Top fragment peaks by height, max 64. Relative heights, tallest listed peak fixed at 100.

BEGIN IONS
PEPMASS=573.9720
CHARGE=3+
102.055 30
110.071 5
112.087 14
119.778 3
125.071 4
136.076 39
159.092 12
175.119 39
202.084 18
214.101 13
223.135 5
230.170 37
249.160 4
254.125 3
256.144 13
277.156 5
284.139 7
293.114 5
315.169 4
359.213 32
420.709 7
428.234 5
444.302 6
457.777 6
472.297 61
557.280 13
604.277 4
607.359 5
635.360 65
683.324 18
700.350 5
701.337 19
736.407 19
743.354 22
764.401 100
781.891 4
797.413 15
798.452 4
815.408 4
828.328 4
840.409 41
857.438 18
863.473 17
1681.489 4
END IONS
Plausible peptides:
  (tmt)-EIYEVPWENRR (0.99)
Modified residues: a TMT 6/10/11-plex tag on the N-terminus | Formula: C75[13C]4H119N20[15N]O22 | Monoisotopic mass: 1718.8943 Da | Precursor error: -0.1 ppm | Explained intensity: 84% | Backbone bonds with an ion: 7 of 10 | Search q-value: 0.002 | Protein's organism: Homo sapiens | Order not fixed by the main ion series: P6-E8, N9-R10
Matched peaks:
  102.055 Imm-E
  112.087 Imm-R-NH3
  136.076 Imm-Y
  159.092 Imm-W
  175.119 y1
  223.135 y3^2
  230.170 intact tag
  249.160 IY-CO internal
  256.144 PW-CO internal
  277.156 IY internal
  284.139 PW internal
  293.114 YE internal
  359.213 b1
  420.709 y6-NH3^2
  428.234 y3-NH3
  444.302 a2
  472.297 b2
  557.280 y4-NH3
  635.360 b3
  683.324 PWENR internal
  736.407 a4
  743.354 y5-NH3
  764.401 b4
  840.409 y6-NH3
  857.438 y6
  863.473 b5

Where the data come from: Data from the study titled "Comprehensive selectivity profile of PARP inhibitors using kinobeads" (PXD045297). This one is from Homo sapiens. Kinobeads competition pull-down with PARP inhibitors (olaparib, talazoparib, niraparib) in a lysate mix of human cell lines and placenta, in a 9-point dose-response with TMT quantification. The aim is to find kinase off-targets of each inhibitor. Experimental condition: material: lysate mix of HEK293, K-562, HepG2 cells and placenta; method: kinobeads pull-down, TMT labelled. Proteins were cut into peptides with trypsin.